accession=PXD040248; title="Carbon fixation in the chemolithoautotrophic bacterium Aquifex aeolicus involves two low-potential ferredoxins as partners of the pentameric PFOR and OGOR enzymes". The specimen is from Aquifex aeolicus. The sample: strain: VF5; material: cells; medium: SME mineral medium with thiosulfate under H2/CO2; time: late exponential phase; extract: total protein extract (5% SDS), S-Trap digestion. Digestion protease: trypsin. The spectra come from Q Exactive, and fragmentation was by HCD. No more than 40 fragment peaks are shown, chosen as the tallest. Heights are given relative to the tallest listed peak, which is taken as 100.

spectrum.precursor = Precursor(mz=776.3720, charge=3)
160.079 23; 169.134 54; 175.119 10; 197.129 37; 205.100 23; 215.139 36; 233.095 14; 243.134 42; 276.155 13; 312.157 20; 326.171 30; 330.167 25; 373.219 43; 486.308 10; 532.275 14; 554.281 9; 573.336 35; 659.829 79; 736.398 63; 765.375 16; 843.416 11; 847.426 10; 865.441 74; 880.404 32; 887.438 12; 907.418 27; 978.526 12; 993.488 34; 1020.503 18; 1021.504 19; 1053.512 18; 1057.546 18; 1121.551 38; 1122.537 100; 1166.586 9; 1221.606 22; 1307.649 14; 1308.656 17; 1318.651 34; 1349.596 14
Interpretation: GPTFIHAYTSC(cam)NIEYSIPTR
Certainty: 90%
Could also be: none close
PTMs: carbamidomethylation on C11
Matched intensity: 25%
Backbone bonds with an ion: 8 of 19
Cleavage: one end was not made by the enzyme
Fragment annotation:
m/z 175.119: y1+
m/z 373.219: y3+
m/z 486.308: y4+
m/z 573.336: y5+
m/z 736.398: y6+
m/z 865.441: y7+
m/z 978.526: y8+
m/z 887.438: b8+
m/z 1349.596: b12+
m/z 847.426: y7-H2O+